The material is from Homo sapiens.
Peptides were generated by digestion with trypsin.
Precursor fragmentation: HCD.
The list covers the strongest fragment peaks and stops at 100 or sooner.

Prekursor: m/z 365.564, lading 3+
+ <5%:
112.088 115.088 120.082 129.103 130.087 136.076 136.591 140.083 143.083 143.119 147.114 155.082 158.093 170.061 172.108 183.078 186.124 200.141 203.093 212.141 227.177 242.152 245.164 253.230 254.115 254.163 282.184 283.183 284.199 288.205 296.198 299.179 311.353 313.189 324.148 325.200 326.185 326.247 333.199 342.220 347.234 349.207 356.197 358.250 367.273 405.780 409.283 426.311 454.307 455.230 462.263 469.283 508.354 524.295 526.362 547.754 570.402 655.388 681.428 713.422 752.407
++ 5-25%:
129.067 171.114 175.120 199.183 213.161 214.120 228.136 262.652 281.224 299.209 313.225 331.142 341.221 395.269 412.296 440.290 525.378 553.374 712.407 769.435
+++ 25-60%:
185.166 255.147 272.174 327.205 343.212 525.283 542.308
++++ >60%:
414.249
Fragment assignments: y1 = 175.120, y2 = 272.174, y2²⁺ = 136.591, y3 = 343.212, y3²⁺ = 172.108, y4 = 414.249, y5 = 542.308, y6 = 655.388, y8 = 769.435, b2 = 213.161, b3 = 326.247, b5 = 440.290, b6 = 553.374, b7 = 681.428, y1-NH3 = 158.093, y2-H2O = 254.163, y2-NH3 = 255.147, y3-H2O = 325.200, y3-NH3 = 326.185, y5-NH3 = 525.283, y8-NH3 = 752.407, a2 = 185.166, a5 = 412.296, a6 = 525.378, internal-AA-CO = 115.088, internal-AA = 143.083, internal-LG-CO = 143.119, internal-LG = 171.114, internal-LL-CO = 199.183, internal-LL = 227.177, internal-LGG = 228.136, internal-LQ = 242.152, internal-LLG = 284.199, internal-LQA = 313.189, internal-LLGG = 341.221, internal-GGLQ = 356.197, imm R-NH3 = 112.088
Sequence: VLLGGLQAAPR
Match probability: 99%
PTMs: none
Chemical formula: C49H87N15O13
Calculated mass: 1093.6608 Da
Source protein: Tigger transposable element-derived protein 3 (TIGD3, Q6B0B8)
Taxon: Homo sapiens
Neutral mass: 1093.670 Da